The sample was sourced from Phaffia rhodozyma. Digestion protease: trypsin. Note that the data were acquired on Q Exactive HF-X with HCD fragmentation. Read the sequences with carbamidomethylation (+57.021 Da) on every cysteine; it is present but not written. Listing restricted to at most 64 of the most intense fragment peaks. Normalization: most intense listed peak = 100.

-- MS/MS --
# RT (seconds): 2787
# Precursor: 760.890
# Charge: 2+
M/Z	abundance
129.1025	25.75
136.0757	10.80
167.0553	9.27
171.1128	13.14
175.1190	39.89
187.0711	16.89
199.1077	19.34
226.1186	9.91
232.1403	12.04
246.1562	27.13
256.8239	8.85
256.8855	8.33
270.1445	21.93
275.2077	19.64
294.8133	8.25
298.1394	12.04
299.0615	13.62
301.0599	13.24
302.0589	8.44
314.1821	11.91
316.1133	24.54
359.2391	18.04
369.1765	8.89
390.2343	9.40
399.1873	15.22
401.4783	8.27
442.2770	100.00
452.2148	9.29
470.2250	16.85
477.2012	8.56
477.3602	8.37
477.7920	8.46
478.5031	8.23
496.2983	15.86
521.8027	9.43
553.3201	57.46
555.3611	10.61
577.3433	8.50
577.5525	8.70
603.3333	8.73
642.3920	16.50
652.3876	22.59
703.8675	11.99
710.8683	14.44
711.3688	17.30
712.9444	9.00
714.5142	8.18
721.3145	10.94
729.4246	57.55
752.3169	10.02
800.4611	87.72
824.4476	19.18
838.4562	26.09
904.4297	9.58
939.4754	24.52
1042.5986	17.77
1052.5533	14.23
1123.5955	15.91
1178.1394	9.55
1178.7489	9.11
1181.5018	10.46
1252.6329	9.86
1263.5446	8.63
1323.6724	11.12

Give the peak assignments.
{"y1 +R": 175.1190, "y2 +G": 232.1403, "y4 +PL": 442.2770, "y5 +I": 555.3611, "y6 +S": 642.3920, "y7 +S": 729.4246, "y8 +A": 800.4611, "y9 +K(gg)": 1042.5986, "y9(2+)": 521.8027, "y10(2+) +Y": 603.3333, "b2 +AD": 187.0711, "b3 +E": 316.1133, "b5 +YK(gg)": 721.3145, "Imm-Y": 136.0757}

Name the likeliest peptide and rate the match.
ADEYK(gg)ASSIPLGR (near certain, 99%)

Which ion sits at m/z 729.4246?
m/z 729.4246 is assigned as y7, that is, the last 7 residues (SSIPLGR), charge 1+.

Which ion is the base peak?
You are looking at y4 at m/z 442.2770, which corresponds to the last 4 residues (PLGR), charge 1+.